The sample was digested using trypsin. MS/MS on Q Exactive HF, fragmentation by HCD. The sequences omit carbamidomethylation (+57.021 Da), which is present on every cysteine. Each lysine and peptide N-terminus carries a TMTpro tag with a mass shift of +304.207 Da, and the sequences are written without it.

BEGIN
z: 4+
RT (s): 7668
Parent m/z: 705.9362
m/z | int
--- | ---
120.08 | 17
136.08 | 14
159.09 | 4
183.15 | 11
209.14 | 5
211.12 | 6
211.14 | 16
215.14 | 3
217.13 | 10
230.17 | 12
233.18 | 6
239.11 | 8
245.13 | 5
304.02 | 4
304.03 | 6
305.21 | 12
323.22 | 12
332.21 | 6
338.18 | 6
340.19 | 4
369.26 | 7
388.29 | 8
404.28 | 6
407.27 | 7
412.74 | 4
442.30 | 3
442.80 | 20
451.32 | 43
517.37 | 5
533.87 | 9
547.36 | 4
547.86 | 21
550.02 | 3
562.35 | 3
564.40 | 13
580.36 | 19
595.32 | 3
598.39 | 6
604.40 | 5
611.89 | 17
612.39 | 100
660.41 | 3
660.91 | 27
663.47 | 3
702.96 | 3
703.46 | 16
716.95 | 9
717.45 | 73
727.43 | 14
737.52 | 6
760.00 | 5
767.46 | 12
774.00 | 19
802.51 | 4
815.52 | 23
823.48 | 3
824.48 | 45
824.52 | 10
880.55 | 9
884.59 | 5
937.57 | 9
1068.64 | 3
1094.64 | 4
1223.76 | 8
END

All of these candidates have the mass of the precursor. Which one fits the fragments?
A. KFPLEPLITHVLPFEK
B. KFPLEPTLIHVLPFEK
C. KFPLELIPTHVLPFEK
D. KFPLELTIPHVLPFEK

The answer is KFPLEPLITHVLPFEK, option A. b and y ions matched in the spectrum: 17 for A, 15 for B, 15 for C and 14 for D.

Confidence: almost certain, 99%
Peak labels:
120.08,imm. F
183.15,internal PL-CO
211.12,internal TH-CO
211.14,internal PL
215.14,internal IT
217.13,internal FP-CO
239.11,internal TH
245.13,internal FP
305.21,tag ion
338.18,internal THV
340.19,internal PLE
369.26,b1(2+)
412.74,y4(2+)
442.80,b2(2+)
451.32,y1
547.86,b4(2+)
562.35,y2-H2O
580.36,y2
612.39,b5(2+)
660.91,b6(2+)
717.45,b7(2+)
727.43,y3
737.52,b1
774.00,b8(2+)
815.52,b9-H2O(2+)
824.48,y4
824.52,b9(2+)
884.59,b2
937.57,y5
1223.76,b5